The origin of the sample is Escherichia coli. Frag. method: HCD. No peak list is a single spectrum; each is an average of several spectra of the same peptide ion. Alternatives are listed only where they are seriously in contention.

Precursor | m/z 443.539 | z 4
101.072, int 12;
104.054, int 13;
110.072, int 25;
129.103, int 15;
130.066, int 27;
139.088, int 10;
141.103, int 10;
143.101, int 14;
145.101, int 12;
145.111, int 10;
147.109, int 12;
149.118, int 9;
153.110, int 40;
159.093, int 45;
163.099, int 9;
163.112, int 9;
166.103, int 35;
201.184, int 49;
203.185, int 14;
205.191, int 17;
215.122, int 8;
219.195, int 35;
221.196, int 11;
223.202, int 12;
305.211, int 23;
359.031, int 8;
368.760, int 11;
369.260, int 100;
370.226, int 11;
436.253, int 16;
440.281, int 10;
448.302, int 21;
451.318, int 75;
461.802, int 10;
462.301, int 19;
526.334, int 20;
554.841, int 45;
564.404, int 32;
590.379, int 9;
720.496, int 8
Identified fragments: 451.318 y1 +K(+304.21); 564.404 y2 +I; 720.496 y4 +GV; 369.260 b1^2 +(+304.21)-K(+304.21); 462.301 b2^2 +W; 526.334 b3^2 +Q; 554.841 b4^2 +G; 101.072 Imm-Q; 159.093 Imm-W; 305.211 intact tag
First choice: (+304.21)-K(+304.21)WQGVIK(+304.21), probability 99%
Formula: C62[13C]21H139N20[15N]3O18
Matched intensity: 44%
Cleavages seen: 6 of 6
Species: Escherichia coli